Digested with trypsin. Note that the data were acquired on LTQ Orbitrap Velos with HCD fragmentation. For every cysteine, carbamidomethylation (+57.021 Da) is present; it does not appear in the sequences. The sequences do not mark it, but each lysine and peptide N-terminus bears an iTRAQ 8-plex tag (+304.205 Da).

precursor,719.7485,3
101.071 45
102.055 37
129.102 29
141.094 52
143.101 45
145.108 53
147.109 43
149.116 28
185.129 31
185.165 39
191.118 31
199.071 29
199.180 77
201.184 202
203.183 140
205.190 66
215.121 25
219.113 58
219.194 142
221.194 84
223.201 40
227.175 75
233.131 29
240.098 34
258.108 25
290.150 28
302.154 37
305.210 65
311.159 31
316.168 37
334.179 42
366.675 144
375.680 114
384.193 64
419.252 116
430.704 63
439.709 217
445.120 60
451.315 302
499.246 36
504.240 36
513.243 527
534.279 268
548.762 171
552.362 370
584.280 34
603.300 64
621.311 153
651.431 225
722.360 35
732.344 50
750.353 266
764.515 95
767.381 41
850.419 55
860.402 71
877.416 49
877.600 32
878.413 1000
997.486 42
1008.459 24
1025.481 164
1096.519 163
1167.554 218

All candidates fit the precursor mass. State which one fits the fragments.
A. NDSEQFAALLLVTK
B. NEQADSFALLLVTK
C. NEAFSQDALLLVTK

Answer: A
Matched b and y ions by option: 13 for A, 8 for B and 8 for C.

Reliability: 99%
Peaks accounted for:
ion	m/z
y1	451.315
y2	552.362
y3	651.431
y4	764.515
y5	877.600
b1	419.252
b2	534.279
b3	621.311
b4	750.353
b5	878.413
b6	1025.481
b7	1096.519
b8	1167.554
b3-18	603.300
b4-18	732.344
b5-18	860.402
b6-17	1008.459
a4	722.360
a5	850.419
a6	997.486
internal-AL	185.129
internal-FA-28	191.118
internal-LL-28	199.180
internal-FA	219.113
internal-LL	227.175
internal-EQ-18	240.098
internal-EQ	258.108
internal-FAA	290.150
immonium Q	101.071
immonium E	102.055
whole tag	305.210